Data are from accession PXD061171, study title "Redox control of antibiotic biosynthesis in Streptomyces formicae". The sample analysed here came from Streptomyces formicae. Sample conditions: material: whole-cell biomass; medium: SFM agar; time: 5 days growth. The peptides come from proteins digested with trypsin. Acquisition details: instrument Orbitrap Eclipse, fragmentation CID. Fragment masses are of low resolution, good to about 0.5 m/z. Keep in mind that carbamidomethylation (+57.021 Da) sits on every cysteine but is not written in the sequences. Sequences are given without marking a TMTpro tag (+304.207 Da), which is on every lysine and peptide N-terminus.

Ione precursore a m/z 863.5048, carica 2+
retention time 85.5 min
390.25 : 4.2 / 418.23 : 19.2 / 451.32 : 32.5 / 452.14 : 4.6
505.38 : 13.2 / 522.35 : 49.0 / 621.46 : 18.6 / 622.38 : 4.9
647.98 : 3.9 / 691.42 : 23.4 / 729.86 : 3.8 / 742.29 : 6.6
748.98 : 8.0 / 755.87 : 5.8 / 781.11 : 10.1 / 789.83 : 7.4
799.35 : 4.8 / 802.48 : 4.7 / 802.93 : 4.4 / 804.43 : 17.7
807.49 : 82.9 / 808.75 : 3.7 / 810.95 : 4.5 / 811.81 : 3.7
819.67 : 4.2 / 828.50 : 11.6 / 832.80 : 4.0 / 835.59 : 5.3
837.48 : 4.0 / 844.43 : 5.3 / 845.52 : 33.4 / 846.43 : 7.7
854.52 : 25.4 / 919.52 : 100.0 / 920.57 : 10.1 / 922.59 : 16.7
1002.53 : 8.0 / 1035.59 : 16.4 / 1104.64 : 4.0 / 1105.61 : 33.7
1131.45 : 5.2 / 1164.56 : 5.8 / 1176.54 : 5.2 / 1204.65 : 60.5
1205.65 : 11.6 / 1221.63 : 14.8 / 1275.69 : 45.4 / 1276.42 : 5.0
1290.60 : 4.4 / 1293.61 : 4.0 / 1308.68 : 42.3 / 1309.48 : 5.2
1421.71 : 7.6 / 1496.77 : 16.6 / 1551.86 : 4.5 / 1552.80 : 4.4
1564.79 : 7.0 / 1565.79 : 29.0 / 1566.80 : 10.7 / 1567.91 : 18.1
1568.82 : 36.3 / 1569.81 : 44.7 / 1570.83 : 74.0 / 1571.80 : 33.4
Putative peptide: ISGEIWLDGK
Confidence in the match: uncertain, 50%
Close rivals: ISGEIWDLGK [uncertain, 45%]
These differ by one swap of neighbours.
Matched peaks, taking the likeliest candidate:
mz,ion
1204.65,y8-NH3
1275.69,b9
1308.68,y9
451.32,y1
854.52,prec-H2O++
691.42,b4
418.23,b1
804.43,b5
922.59,y5
1035.59,y6
1221.63,y8
505.38,b2
1205.65,y8-NH3 M+1
1164.56,y7
452.14,y1 M+1
1290.60,y9-H2O
390.25,a1